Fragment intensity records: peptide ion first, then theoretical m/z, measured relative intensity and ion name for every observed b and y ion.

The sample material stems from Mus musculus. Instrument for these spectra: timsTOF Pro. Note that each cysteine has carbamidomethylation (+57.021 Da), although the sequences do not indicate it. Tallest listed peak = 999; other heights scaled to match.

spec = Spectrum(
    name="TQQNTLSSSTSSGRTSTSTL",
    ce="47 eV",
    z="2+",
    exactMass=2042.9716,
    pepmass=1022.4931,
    mzs=[358.172,472.215,508.261,573.263,609.309,686.347,773.379,822.432,860.411,909.464,996.496,1097.543],
    intensities=[838,999,505,425,666,861,448,505,528,276,368,597],
    assignment=["b3","b4","y5","b5","y6","b6","b7","y8","b8","y9","y10","y11"]
)

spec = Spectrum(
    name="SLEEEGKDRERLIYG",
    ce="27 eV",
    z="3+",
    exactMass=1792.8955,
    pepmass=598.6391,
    mzs=[330.166,352.187,453.761,459.209,587.273,588.251,603.833,621.372,668.354,721.865,732.876,773.368,778.407,797.397,853.939,859.939,906.516],
    intensities=[94,213,245,203,119,110,233,146,325,149,279,94,43,999,94,146,162],
    assignment=["b3","y3","y7++","b4","b10++","b5","y10++","y5","y11++","b12++","y12++","b7","b13++","y13++","y14++","b14++","y7"]
)

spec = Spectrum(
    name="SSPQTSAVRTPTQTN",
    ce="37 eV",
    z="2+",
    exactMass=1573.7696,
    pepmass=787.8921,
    mzs=[362.167,560.267,659.299,661.315,758.368,817.416,914.469,916.485,987.522,1015.517,1074.554],
    intensities=[640,999,730,794,128,500,525,679,679,282,423],
    assignment=["y3","y5","b7","y6","b8","y7","b9","y8","y9","b10","y10"]
)

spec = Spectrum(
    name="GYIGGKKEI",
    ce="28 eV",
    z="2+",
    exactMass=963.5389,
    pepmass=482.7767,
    mzs=[334.176,389.239,391.198,448.219,517.334,574.356,576.314,631.377,704.409,744.461,833.452],
    intensities=[77,141,52,66,91,308,25,999,94,369,82],
    assignment=["b3","y3","b4","b5","y4","y5","b6","y6","b7","y7","b8"]
)